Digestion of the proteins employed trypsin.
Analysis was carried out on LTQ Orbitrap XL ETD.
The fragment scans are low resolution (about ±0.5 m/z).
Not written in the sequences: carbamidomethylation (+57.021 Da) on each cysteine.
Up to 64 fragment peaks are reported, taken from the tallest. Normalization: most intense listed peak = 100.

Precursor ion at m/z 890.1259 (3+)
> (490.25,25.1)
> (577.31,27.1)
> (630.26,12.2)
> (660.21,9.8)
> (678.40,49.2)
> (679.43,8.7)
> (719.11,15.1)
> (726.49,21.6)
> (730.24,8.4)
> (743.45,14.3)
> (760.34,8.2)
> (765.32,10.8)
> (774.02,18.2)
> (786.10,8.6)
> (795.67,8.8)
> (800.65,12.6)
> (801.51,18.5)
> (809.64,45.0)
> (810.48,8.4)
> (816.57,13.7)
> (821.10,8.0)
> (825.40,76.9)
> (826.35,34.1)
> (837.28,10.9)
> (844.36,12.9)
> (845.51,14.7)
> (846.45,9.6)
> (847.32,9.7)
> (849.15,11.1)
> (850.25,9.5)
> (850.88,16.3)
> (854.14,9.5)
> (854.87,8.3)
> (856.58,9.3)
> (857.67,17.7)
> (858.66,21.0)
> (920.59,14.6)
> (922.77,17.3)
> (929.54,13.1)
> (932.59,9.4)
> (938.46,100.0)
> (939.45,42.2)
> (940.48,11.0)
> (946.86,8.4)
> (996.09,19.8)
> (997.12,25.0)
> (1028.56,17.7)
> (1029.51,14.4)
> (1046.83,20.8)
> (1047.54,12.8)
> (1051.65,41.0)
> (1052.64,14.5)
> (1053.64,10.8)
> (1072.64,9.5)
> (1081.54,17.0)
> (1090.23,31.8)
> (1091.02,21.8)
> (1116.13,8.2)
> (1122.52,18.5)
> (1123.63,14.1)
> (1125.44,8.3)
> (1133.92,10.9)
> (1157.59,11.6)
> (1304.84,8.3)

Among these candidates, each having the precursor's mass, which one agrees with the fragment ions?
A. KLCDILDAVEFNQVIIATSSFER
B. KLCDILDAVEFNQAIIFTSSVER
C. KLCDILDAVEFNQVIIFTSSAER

B

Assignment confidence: near certain, 99%
Fragment annotation: 490.25 is y4+; 577.31 is y5+; 630.26 is b5+; 678.40 is y6+; 679.43 is y6+ isotope; 743.45 is b6+; 774.02 is b13++; 809.64 is b14++; 821.10 is y14++; 825.40 is y7+; 826.35 is y7+ isotope; 922.77 is b16++; 929.54 is b8+; 938.46 is y8+; 939.45 is y8+ isotope; 996.09 is b17++; 1028.56 is b9+; 1029.51 is b9+ isotope; 1046.83 is b18++; 1051.65 is y9+; 1052.64 is y9+ isotope; 1090.23 is b19++; 1122.52 is y10+; 1123.63 is y10+ isotope; 1133.92 is b20++ or y20++; 1157.59 is b10+